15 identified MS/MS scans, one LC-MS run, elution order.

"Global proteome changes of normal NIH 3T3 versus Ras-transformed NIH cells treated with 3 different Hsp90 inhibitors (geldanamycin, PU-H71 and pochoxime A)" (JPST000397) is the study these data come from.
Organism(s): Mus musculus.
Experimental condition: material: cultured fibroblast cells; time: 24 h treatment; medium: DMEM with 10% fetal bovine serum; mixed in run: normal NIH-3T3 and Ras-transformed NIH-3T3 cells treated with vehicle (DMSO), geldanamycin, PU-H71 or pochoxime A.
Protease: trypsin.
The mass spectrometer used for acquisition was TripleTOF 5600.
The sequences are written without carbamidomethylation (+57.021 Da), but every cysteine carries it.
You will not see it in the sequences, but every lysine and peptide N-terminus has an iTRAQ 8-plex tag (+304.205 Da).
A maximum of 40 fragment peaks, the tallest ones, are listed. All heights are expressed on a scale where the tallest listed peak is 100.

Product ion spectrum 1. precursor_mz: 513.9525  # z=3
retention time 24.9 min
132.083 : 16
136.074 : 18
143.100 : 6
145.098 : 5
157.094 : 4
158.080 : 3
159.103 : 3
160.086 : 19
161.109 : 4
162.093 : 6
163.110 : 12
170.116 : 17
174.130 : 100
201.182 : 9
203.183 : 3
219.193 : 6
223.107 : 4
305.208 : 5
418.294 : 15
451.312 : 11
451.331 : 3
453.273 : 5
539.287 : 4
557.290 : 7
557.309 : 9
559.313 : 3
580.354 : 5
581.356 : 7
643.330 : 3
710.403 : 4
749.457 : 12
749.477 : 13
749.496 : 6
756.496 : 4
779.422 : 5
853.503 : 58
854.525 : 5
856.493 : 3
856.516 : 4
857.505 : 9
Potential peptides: {"LYESYEK": "90%"}
Calculated mass: 1538.8442 Da; Mass error: -5.5 ppm; Matched intensity: 15%
Fragment annotation:
imm(Y) 136.074
b1 418.294
y1 451.312
y2 580.354
b2 581.356
b3 710.403
b4-H2O 779.422

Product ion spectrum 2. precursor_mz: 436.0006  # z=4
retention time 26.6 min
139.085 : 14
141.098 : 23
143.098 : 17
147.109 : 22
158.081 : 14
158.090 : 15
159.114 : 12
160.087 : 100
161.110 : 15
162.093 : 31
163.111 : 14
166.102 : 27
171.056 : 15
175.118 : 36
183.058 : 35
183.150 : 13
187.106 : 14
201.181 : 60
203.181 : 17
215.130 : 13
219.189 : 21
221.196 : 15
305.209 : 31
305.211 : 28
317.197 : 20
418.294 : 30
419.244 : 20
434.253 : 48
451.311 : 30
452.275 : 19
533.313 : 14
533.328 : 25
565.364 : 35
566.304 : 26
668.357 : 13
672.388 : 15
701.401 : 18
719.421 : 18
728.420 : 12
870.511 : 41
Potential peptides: {"IDVSVEAASGGK": "90%"}
Calculated mass: 1739.9879 Da; Mass error: -8.4 ppm; Matched intensity: 19%
Fragment annotation:
whole tag 305.211
b1 418.294
y1 451.311
b2 533.328
y3 565.364
b4-H2O 701.401
b4 719.421

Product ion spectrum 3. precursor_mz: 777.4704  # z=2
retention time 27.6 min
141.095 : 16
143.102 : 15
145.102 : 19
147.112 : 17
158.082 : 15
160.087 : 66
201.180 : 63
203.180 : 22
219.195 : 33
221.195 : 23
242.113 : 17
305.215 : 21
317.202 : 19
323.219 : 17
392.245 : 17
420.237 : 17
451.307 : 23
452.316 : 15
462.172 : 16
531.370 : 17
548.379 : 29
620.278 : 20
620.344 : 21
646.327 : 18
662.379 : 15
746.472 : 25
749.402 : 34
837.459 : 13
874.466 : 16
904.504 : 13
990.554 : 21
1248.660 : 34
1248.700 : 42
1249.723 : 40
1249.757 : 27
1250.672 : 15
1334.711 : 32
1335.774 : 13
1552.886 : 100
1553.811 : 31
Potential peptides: {"SVEELQLK": "90%"}
Calculated mass: 1552.9286 Da; Mass error: -1.5 ppm; Matched intensity: 11%
Fragment annotation:
whole tag 305.215
b1 392.245
b3 620.344
b4 749.402
b6 990.554

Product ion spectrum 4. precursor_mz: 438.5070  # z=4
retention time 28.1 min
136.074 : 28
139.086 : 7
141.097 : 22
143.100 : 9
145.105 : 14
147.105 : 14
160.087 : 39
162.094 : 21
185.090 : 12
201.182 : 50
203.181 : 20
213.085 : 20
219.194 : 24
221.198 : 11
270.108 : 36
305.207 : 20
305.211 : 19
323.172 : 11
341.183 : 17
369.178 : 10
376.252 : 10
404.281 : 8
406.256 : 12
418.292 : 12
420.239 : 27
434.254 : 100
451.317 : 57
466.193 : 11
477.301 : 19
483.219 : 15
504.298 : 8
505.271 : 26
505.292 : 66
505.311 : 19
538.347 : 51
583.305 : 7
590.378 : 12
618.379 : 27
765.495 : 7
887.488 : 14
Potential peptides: {"EALPDGVNISK": "99%"}
Calculated mass: 1750.0086 Da; Mass error: -5.5 ppm; Matched intensity: 48%
Fragment annotation:
int. PDG 270.108
whole tag 305.211
int. PDGV 369.178
a1 406.256
b1 434.254
y1 451.317
a2 477.301
int. PDGVN 483.219
b2 505.292
y2 538.347
a3 590.378
b3 618.379
b6 887.488

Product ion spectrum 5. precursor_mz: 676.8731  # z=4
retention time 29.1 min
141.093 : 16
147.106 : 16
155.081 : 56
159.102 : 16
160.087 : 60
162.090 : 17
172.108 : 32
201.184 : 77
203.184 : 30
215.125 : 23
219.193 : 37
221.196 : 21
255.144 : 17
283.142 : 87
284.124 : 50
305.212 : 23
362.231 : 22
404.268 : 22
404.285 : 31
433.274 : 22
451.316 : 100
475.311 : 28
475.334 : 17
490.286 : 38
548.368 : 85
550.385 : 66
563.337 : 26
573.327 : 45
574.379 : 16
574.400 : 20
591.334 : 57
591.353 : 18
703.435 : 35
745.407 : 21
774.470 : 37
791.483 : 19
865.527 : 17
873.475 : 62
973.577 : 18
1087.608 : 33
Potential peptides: {"GAGTPGQPGQVSQQELDTVVK": "90%"}
Calculated mass: 2703.4653 Da; Mass error: -0.7 ppm; Matched intensity: 33%
Fragment annotation:
whole tag 305.212
b1 362.231
b2 433.274
y1 451.316
b3 490.286
y2 550.385
b4-H2O 573.327
b4 591.334
b6 745.407
y5 865.527
b7 873.475

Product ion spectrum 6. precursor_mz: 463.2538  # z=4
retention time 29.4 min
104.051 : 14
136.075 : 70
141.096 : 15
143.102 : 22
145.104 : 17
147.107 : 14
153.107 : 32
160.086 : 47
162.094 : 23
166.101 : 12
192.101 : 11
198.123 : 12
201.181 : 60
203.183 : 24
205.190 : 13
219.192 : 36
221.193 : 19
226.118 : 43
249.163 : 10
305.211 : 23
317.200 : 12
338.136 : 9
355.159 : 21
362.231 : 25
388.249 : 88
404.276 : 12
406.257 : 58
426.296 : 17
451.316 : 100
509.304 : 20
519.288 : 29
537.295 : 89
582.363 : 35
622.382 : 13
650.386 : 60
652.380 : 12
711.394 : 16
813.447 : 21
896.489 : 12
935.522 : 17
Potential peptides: {"TMLYTPQEMK": "99%"}
Calculated mass: 1848.9939 Da; Mass error: -4.2 ppm; Matched intensity: 54%
Fragment annotation:
imm(M) 104.051
imm(Y) 136.075
int. PQ-CO 198.123
int. PQ 226.118
whole tag 305.211
int. PQE 355.159
b1 406.257
y1 451.316
a2 509.304
y6^2 519.288
b2 537.295
y2 582.363
a3 622.382
b3 650.386
y3 711.394
b4 813.447
b5-H2O 896.489

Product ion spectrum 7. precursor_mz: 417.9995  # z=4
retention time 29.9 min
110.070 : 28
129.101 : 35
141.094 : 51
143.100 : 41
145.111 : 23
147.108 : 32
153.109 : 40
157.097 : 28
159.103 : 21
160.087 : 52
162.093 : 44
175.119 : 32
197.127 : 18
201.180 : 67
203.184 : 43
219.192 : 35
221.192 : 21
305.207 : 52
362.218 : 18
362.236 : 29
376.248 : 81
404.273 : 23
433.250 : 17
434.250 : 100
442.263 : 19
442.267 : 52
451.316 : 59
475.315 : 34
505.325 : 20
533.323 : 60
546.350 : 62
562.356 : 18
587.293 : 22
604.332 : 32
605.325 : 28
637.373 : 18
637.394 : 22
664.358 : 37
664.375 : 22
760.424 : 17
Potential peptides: {"EVMIVGVGEK": "99%"}
Calculated mass: 1667.9742 Da; Mass error: -3.1 ppm; Matched intensity: 22%
Fragment annotation:
b1 434.250
y1 451.316
a2 505.325
b2 533.323
y2-H2O 562.356
y3 637.373
b3 664.358

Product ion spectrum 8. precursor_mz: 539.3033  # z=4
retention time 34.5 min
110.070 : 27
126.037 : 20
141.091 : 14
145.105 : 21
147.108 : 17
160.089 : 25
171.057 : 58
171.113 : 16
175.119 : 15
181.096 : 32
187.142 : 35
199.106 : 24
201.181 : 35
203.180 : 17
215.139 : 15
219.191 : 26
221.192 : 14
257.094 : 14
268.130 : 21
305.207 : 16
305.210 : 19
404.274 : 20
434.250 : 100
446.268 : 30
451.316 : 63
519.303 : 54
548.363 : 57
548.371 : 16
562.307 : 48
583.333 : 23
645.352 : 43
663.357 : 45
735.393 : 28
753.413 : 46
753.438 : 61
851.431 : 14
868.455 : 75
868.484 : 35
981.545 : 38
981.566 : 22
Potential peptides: {"EQTLSPTIINGLHSIAR": "90%"}
Calculated mass: 2153.2111 Da; Mass error: -12.5 ppm; Matched intensity: 35%
Fragment annotation:
imm(H) 110.070
y1 175.119
whole tag 305.210
b1 434.250
y4 446.268
b2 562.307
y5 583.333
b3-H2O 645.352
b3 663.357
y7 753.438
b16-H2O^2 981.545

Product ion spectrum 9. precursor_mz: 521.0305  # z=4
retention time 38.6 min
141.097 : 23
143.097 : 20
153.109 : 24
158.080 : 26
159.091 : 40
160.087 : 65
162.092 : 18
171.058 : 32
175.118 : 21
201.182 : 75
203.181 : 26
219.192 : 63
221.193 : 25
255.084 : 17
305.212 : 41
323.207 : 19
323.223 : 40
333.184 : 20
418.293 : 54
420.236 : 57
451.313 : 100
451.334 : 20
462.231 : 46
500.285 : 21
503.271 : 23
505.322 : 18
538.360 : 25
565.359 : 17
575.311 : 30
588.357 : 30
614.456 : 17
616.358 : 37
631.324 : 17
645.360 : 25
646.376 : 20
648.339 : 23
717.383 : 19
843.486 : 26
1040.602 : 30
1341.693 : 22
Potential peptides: {"DLDPEREVTFLEASR": "90%"}
Calculated mass: 2080.0744 Da; Mass error: +8.9 ppm; Matched intensity: 23%
Fragment annotation:
y1 175.118
whole tag 305.212
y3 333.184
b1 420.236
y4 462.231
a2 505.322
y5 575.311
b3 648.339
y12^2 717.383
b9-H2O 1341.693

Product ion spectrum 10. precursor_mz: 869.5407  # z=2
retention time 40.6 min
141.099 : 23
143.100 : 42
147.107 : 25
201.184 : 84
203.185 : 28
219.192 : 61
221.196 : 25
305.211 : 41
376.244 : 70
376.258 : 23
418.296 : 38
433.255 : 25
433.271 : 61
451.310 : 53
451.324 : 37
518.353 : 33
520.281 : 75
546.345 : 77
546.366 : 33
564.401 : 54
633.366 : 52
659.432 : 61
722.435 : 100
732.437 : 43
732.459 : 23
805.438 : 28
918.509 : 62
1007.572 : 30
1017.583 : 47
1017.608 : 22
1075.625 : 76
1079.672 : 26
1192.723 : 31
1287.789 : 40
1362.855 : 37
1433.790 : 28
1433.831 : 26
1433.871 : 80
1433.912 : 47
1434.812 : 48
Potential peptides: {"AGIISTVEVLK": "99%"}
Calculated mass: 1737.0861 Da; Mass error: -11.1 ppm; Matched intensity: 35%
Fragment annotation:
whole tag 305.211
b1 376.244
b2 433.271
y1 451.324
a3 518.353
b3 546.345
y2 564.401
b4 659.432
b8 1075.625
y7 1079.672
y8 1192.723
b10 1287.789
y10 1362.855

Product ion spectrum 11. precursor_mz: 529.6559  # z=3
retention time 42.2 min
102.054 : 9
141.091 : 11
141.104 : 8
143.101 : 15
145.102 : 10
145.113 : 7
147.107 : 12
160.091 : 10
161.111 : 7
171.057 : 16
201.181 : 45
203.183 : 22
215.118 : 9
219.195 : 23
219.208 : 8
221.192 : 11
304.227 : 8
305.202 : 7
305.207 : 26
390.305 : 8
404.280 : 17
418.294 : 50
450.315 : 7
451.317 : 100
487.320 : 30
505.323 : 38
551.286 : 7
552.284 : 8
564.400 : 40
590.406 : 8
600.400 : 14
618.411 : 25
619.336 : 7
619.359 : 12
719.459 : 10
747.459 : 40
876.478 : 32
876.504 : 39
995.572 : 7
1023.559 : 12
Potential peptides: {"LSLEEFIK": "99%"}
Calculated mass: 1585.9541 Da; Mass error: -5.2 ppm; Matched intensity: 56%
Fragment annotation:
imm(E) 102.054
a1 390.305
b1 418.294
y1 451.317
b2-H2O 487.320
b2 505.323
y2 564.400
a3 590.406
b3-H2O 600.400
b3 618.411
a4 719.459
b4 747.459
b5 876.504
a6 995.572
b6 1023.559

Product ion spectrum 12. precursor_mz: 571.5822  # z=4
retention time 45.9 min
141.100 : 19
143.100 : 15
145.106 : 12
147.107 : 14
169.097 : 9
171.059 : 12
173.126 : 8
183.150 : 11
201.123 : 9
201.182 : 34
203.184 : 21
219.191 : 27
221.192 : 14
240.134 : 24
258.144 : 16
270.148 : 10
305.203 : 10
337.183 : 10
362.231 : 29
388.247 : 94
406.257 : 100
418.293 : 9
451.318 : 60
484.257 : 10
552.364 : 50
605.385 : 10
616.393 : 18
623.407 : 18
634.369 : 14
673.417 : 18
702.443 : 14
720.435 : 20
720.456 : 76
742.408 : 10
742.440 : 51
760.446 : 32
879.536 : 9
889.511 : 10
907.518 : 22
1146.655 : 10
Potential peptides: {"TPIGSFLGSLASQPATK": "99%"}
Calculated mass: 2282.3096 Da; Mass error: -4.3 ppm; Matched intensity: 60%
Fragment annotation:
int. PA-CO 141.100
int. PA 169.097
int. SL-CO 173.126
int. SL 201.123
int. IGS-H2O 240.134
int. IGS 258.144
b1 406.257
y1 451.318
y2 552.364
y3-H2O 605.385
b3 616.393
y3 623.407
b4 673.417
y4-H2O 702.443
y4 720.456
b5-H2O 742.440
b5 760.446
b6-H2O 889.511
b6 907.518
b9-H2O 1146.655

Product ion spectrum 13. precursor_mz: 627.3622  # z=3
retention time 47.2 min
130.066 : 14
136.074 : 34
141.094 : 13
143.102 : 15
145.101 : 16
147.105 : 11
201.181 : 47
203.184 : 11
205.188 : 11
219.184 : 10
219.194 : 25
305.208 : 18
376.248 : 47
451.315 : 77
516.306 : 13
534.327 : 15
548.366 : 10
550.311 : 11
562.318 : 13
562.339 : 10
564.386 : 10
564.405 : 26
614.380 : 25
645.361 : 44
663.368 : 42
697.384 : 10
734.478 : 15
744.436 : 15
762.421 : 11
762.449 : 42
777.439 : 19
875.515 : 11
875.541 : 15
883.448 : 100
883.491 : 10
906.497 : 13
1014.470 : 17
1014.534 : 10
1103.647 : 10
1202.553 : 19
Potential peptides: {"AWTVLVEYYK": "99%"}
Calculated mass: 1879.0705 Da; Mass error: -3.0 ppm; Matched intensity: 46%
Fragment annotation:
imm(Y) 136.074
b1 376.248
y1 451.315
a2 534.327
b2 562.339
y2 614.380
b3-H2O 645.361
b3 663.368
b4-H2O 744.436
b4 762.449
y3 777.439
b5 875.541
y4 906.497
b7 1103.647

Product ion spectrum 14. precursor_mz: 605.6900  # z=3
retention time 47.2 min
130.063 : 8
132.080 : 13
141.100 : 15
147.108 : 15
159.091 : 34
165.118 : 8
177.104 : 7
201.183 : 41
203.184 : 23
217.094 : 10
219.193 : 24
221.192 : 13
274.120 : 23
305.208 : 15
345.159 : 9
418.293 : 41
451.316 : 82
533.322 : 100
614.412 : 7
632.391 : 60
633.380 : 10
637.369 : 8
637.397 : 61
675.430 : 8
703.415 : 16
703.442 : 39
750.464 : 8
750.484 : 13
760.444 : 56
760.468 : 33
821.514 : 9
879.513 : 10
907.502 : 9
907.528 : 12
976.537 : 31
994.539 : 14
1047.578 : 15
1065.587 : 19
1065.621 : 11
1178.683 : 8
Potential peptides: {"IDVAGFSALWK": "99%"}
Calculated mass: 1814.0552 Da; Mass error: -3.9 ppm; Matched intensity: 64%
Fragment annotation:
imm(W) 159.091
b1 418.293
y1 451.316
b2 533.322
b3 632.391
y2 637.397
a4 675.430
b4 703.442
y3 750.484
b5 760.444
y4 821.514
b6 907.528
b7-H2O 976.537
b7 994.539
b8-H2O 1047.578
b8 1065.587
b9 1178.683

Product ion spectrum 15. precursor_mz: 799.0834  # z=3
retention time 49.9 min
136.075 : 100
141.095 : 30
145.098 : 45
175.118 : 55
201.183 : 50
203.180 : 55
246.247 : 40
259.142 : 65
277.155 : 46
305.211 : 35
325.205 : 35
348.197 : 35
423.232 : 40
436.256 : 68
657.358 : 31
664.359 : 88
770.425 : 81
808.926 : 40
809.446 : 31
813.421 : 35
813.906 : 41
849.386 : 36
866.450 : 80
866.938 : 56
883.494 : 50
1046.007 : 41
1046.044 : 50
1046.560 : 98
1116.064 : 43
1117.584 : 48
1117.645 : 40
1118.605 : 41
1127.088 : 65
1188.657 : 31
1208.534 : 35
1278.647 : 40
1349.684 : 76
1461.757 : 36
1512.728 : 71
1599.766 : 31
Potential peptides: {"MLDDRGNTAAYLLYAFTR": "99%"}
Calculated mass: 2394.2309 Da; Mass error: -1.0 ppm; Matched intensity: 57%
Fragment annotation:
imm(Y) 136.075
y1 175.118
y2-NH3 259.142
int. YL 277.155
whole tag 305.211
y3 423.232
b1 436.256
b3 664.359
y6 770.425
y14^2 808.926
b12^2 813.421
y15^2 866.450
y7 883.494
y8 1046.560
y9 1117.584
y10 1188.657
b9 1278.647
b10 1349.684
b11 1512.728